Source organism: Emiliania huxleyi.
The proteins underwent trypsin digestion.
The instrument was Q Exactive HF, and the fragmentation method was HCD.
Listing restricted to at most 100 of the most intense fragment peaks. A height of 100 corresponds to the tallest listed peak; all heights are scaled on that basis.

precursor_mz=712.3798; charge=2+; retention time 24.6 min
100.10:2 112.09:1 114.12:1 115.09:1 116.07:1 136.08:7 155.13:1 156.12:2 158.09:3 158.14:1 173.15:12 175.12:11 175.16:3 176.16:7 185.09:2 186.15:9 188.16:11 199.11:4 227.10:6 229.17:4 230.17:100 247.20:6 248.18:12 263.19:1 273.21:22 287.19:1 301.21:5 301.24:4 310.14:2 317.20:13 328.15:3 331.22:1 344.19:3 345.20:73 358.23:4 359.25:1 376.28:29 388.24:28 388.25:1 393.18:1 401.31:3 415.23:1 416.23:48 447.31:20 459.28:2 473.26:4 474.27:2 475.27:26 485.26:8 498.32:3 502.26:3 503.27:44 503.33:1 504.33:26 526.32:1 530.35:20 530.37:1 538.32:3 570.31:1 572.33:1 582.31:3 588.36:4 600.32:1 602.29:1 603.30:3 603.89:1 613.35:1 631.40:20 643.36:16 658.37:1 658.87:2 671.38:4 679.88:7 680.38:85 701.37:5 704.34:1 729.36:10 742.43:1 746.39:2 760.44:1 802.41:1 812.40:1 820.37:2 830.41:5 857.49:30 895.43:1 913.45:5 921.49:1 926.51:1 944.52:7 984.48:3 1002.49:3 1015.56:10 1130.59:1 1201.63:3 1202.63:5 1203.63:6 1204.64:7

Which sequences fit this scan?
[TMT6plex]-DASPETM[Oxidation]AK[TMT6plex], probability 99%

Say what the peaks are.
ion	m/z
y1+	376.28
y2+	447.31
y6+	921.49
b1+	345.20
b2+	416.23
b3+	503.27
b4+	600.32
b5+	729.36
b6+	830.41
y1-NH3+	359.25
y3-CH4SO+	530.35
y4-CH4SO+	631.40
y5-CH4SO+	760.44
y6-CH4SO+	857.49
y7-CH4SO+	944.52
y8-CH4SO+	1015.56
b3-H2O+	485.26
b4-H2O+	582.31
b6-H2O+	812.40
b7-CH4SO+	913.45
b8-CH4SO+	984.48
a1+	317.20
a2+	388.24
a3+	475.27
a4+	572.33
a5+	701.37
a6+	802.41
p-CH4SO++	680.38
int. PET-H2O	310.14
int. PET	328.15
tag ion	230.17

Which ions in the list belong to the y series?
y1, y2 and y6.

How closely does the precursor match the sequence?
The computed m/z is 712.3788; the error is therefore +1.4 ppm.

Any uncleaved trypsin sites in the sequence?
Count: 0.

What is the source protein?
Light harvesting protein (EHUX00137_LOCUS37737, A0A7S3THI0), residues 92 to 100 (other genes whose proteins hold it: 3).